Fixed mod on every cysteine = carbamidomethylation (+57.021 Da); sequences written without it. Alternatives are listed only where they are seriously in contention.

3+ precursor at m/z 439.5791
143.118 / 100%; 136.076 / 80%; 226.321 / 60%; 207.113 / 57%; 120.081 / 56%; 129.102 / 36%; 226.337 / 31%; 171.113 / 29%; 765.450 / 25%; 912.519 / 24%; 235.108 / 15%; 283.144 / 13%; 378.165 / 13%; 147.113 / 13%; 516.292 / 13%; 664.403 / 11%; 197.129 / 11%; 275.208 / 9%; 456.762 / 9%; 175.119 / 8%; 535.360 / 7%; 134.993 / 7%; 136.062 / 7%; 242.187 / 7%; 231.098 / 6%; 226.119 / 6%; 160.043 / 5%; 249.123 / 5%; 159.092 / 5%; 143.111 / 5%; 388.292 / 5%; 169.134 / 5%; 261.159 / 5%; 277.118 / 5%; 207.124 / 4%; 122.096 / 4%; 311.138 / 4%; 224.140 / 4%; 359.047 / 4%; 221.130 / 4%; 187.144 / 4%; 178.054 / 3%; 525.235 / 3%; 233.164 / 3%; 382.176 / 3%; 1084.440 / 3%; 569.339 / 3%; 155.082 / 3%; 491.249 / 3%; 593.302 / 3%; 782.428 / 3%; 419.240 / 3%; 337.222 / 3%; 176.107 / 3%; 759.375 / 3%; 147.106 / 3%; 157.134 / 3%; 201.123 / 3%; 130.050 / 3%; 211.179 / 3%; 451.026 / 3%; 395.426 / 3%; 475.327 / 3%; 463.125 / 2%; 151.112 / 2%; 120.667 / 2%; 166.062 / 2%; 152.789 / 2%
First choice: GLAYFTEFLKK - 99%
Mods: none
Formula: C65H97N13O16
Calculated monoisotopic mass: 1315.7176 Da
Explained intensity: 69%
Backbone bonds with an ion: 8 of 10
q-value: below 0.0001
Protein's organism: Rattus norvegicus
Order not fixed by the main ion series: G1-L2, A3-Y4
Fragment matches:
- 120.081: F immonium
- 129.102: y1-H2O
- 136.076: Y immonium
- 143.118: a2
- 147.113: y1
- 171.113: b2
- 207.113: int. AY-CO
- 221.130: int. FT-CO
- 224.140: b3-H2O
- 231.098: int. TE
- 233.164: int. FL-CO
- 235.108: int. AY
- 242.187: int. LK
- 249.123: int. FT
- 261.159: int. FL
- 275.208: y2
- 277.118: int. EF
- 283.144: int. YF-CO
- 311.138: int. YF
- 378.165: int. FTE
- 382.176: int. AYF
- 388.292: y3
- 456.762: y7++
- 491.249: int. TEFL
- 525.235: int. FTEF
- 535.360: y4
- 664.403: y5
- 765.450: y6
- 912.519: y7

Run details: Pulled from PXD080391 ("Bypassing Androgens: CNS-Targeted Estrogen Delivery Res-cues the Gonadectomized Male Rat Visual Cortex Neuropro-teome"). The specimen is from Rattus norvegicus. The sample: strain: Brown Norway; material: visual cortex. Cleaved with trypsin. The measurements were made on Orbitrap Exploris 480.